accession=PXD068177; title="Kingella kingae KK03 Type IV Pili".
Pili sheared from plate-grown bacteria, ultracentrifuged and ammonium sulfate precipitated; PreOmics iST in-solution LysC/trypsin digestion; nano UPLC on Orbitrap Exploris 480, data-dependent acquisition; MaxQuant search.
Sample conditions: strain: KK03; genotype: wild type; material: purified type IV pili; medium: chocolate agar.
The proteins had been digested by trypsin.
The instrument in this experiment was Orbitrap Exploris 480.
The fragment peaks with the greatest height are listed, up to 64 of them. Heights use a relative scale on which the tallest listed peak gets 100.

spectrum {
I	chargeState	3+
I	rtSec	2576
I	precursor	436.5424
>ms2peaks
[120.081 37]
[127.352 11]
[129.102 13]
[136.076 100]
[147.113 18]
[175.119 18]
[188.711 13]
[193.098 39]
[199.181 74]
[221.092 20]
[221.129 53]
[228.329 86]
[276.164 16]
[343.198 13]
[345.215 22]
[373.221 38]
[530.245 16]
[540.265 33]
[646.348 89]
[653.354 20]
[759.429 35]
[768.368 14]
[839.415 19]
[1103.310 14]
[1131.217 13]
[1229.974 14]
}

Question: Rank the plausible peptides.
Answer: TFGYADLHNNR
Confidence in the match: 99%

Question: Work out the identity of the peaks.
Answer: 120.081 -> Imm-F, 136.076 -> Imm-Y, 175.119 -> y1, 221.129 -> a2, 530.245 -> y9++, 540.265 -> y4, 653.354 -> y5, 768.368 -> b7, 839.415 -> y7

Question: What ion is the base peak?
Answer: At m/z 136.076: Imm-Y, corresponding to the immonium ion of tyrosine.

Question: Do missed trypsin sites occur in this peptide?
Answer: No, none.

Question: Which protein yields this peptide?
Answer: CNP1-like family (NCTC10529_01795, A0AAX2J526), residues 119 to 129.

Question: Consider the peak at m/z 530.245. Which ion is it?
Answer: At m/z 530.245 the ion is y9++, which denotes the last 9 residues (GYADLHNNR), charge 2+.